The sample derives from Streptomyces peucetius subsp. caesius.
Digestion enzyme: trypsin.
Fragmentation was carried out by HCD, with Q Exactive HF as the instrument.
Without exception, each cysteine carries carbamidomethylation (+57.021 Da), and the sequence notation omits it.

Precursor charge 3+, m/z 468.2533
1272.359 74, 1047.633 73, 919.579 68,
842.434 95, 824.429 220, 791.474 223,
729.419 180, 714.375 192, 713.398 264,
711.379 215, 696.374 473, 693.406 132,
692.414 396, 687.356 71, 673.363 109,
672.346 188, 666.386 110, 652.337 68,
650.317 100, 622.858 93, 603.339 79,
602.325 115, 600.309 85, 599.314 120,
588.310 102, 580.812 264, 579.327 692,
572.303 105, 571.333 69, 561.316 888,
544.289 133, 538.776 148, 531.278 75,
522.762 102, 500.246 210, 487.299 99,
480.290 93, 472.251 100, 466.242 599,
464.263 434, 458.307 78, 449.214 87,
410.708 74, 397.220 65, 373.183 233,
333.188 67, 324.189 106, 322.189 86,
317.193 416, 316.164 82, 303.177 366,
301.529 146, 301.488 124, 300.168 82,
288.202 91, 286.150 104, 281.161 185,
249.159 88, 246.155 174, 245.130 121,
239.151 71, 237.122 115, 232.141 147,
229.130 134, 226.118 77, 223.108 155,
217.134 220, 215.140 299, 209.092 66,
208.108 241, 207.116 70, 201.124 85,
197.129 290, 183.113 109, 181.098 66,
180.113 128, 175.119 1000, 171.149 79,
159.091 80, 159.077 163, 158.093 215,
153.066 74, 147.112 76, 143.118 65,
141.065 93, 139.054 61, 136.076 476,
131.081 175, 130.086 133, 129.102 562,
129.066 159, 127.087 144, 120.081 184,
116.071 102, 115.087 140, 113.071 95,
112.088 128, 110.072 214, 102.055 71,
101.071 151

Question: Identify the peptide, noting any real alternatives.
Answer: EIVRTDQPFAAR (near certain)

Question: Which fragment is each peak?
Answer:
m/z 101.07: immonium Q
m/z 102.06: a1+
m/z 112.09: immonium R-NH3
m/z 120.08: immonium F
m/z 158.09: y1-NH3+
m/z 175.12: y1+
m/z 215.14: a2+
m/z 229.13: y2-NH3+
m/z 246.16: y2+
m/z 281.16: y5++
m/z 300.17: y3-NH3+
m/z 316.16: PFA internal
m/z 317.19: y3+
m/z 324.19: b3-H2O+
m/z 373.18: RTD internal
m/z 464.26: y4+
m/z 472.25: VRTD internal
m/z 480.29: b4-H2O+
m/z 522.76: y9-NH3++
m/z 531.28: y9++
m/z 544.29: y5-NH3+
m/z 561.32: y5+
m/z 572.30: y10-NH3++
m/z 580.81: y10++
m/z 672.35: y6-NH3+
m/z 696.37: b6-H2O+
m/z 714.38: b6+
m/z 824.43: b7-H2O+
m/z 842.43: b7+
Another precursor seems to contribute: ASGPGNKVILYGAR [z=3] - b2+ 159.08, y3+ 303.18, y4+ 466.24, y5+ 579.33, y6+ 692.41, b8+ 711.38, y7+ 791.47